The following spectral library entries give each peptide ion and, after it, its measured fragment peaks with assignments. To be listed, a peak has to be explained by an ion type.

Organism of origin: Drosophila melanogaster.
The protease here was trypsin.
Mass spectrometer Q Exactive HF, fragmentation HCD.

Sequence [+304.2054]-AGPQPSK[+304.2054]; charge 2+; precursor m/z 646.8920
(101.0709 30) (immonium Q)
(305.2090 36) (cleaved tag)
(348.2525 100) (a1)
(376.2463 94) (b1)
(433.2651 16) (b2)
(451.3156 25) (y1)
(635.3996 54) (y3)
(658.3749 34) (b4)
Conf.: good

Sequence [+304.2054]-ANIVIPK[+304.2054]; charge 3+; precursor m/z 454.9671
(274.6855 4) (y2++)
(305.2065 17) (cleaved tag)
(376.2419 36) (b1)
(451.3095 59) (y1)
(462.2892 3) (a2)
(490.2840 100) (b2)
(548.3621 52) (y2)
(575.3716 22) (a3)
(603.3666 64) (b3)
(702.4324 26) (b4)
Conf.: firm